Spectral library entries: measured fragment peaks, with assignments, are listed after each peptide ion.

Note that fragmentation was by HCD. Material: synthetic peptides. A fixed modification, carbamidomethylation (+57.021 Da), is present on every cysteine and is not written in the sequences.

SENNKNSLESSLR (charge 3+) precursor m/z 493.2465
126.055 : 2 | 129.103 : 2 | 154.050 : 3 | 171.077 : 5
173.129 : 3 SL-CO internal | 175.119 : 7 y1 | 189.087 : 31 a2 | 199.072 : 2 b2-H2O
201.124 : 2 SL internal | 217.082 : 34 b2 | 229.094 : 2 NN internal | 231.638 : 3 y4^2+
243.134 : 2 LE internal | 287.154 : 3 y5-H2O^2+ | 288.203 : 4 y2 | 296.159 : 2 y5^2+
331.125 : 2 b3 | 340.162 : 1 | 343.696 : 1 y6-H2O^2+ | 344.157 : 2 b6^2+
352.701 : 4 y6^2+ | 356.157 : 1 | 356.649 : 1 | 357.189 : 2 NNK internal
365.162 : 4 | 370.154 : 3 | 370.647 : 2 | 371.193 : 1
373.676 : 3 | 375.236 : 11 y3 | 378.668 : 8 b7-H2O^2+ | 379.160 : 7 b7-NH3^2+
387.181 : 1 | 387.673 : 18 b7^2+ | 399.188 : 1 | 404.186 : 1
412.699 : 4 | 413.193 : 3 | 418.181 : 2 | 421.212 : 12
421.705 : 13 | 426.205 : 2 | 426.696 : 5 | 427.192 : 3
430.218 : 30 | 435.210 : 5 b8-H2O^2+ | 435.703 : 6 b8-NH3^2+ | 444.214 : 5 b8^2+
445.168 : 2 b4 | 462.268 : 67 y4 | 471.232 : 1 NNKN internal | 475.566 : 3
481.241 : 3 | 481.570 : 7 | 486.227 : 2 | 487.244 : 10 p-H2O^3+
487.575 : 12 p-NH3^3+ | 491.219 : 2 | 499.731 : 2 b9-H2O^2+ | 500.225 : 4 b9-NH3^2+
508.737 : 4 b9^2+ | 517.286 : 5 y9^2+ | 556.237 : 1 b5-NH3 | 558.264 : 2
565.303 : 1 y10-H2O^2+ | 565.797 : 2 y10-NH3^2+ | 573.261 : 2 b5 | 573.300 : 8 y5-H2O
574.308 : 10 y10^2+ | 591.311 : 100 y5 | 613.812 : 3 | 622.324 : 9 y11-H2O^2+
622.818 : 19 y11-NH3^2+ | 631.329 : 60 y11^2+ | 643.353 : 1 | 669.293 : 1 b6-H2O
682.818 : 2 | 686.846 : 2 y12-H2O^2+ | 687.308 : 3 b6 | 695.851 : 2 y12^2+
701.336 : 2 | 704.395 : 7 y6 | 739.300 : 1 | 756.328 : 7 b7-H2O
757.319 : 4 b7-NH3 | 774.339 : 22 b7 | 791.427 : 3 y7 | 800.391 : 1
870.400 : 2 b8-NH3 | 887.423 : 5 b8 | 905.471 : 3 y8
Estimated confidence: secure, 99%